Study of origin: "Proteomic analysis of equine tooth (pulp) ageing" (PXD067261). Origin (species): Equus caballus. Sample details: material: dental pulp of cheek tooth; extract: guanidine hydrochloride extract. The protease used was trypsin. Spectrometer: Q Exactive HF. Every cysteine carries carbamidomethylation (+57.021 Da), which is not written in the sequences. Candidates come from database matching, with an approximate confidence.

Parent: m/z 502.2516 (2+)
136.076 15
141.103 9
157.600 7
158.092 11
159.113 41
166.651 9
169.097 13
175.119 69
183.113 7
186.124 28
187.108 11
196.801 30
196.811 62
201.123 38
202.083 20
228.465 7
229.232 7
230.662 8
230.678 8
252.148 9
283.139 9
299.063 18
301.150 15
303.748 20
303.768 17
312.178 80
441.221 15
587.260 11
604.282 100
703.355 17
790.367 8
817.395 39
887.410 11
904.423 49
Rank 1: VSNVYEHR (prob. 99%)
Modifications: none
Molecular formula: C43H66N14O14
Mass error: +0.4 ppm
Share of listed intensity explained: 64%
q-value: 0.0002
Source protein: Fetuin B (FETUB, F6RRV1)
Location: 72-79
Taxon: Equus caballus
Neutral mass: 1002.489 Da
Order not shown by the fragments: none
Ion assignments: 604.282 y_4+, 312.178 y_2+, 175.119 y_1+, 904.423 y_7+, 159.113 a_2+, 817.395 y_6+, 202.083 internal SN, 703.355 y_5+, 301.150 b_3+, 441.221 y_3+, 136.076 Y immonium, 169.097 b_2-H2O+, 158.092 y_1-NH3+, 587.260 y_4-NH3+, 887.410 y_7-NH3+, 187.108 b_2+, 283.139 b_3-H2O+